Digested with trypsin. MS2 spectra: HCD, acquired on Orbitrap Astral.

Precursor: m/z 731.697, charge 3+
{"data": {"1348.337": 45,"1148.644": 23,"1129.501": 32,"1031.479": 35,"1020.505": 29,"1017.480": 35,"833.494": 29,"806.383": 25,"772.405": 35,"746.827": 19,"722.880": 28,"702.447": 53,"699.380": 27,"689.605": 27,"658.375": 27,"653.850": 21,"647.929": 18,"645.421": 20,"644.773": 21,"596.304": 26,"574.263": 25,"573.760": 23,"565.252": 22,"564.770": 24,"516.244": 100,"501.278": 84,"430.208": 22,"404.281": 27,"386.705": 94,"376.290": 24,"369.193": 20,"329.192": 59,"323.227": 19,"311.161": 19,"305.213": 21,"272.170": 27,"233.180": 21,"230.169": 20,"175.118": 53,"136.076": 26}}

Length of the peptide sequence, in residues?
Peptide length = 18 residues.

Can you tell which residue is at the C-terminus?
R, that is, arginine.

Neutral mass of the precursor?
2192.069 Da, i.e. (m/z − 1.00728) × 3.

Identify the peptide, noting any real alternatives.
(+304.21)-VLQGMVDDGSDDRPAGTR (confidence 99%)

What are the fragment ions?
175.12: y1, 305.21: intact tag, 329.19: y6(2+), 376.29: a1, 386.71: y7(2+), 404.28: b1, 430.21: int LQGM, 501.28: y5, 516.24: y10(2+), 565.25: y11-NH3(2+), 573.76: y11(2+), 574.26: y11(2+) 13C, 645.42: b3, 702.45: b4, 772.41: y7, 833.49: b5, 1031.48: y10, 1129.50: y11-NH3

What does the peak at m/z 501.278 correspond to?
The ion y5 gives the peak at m/z 501.278; it corresponds to the last 5 residues (PAGTR), charge 1+.

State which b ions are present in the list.
b1, b3, b4 and b5.

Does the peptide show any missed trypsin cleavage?
No, none.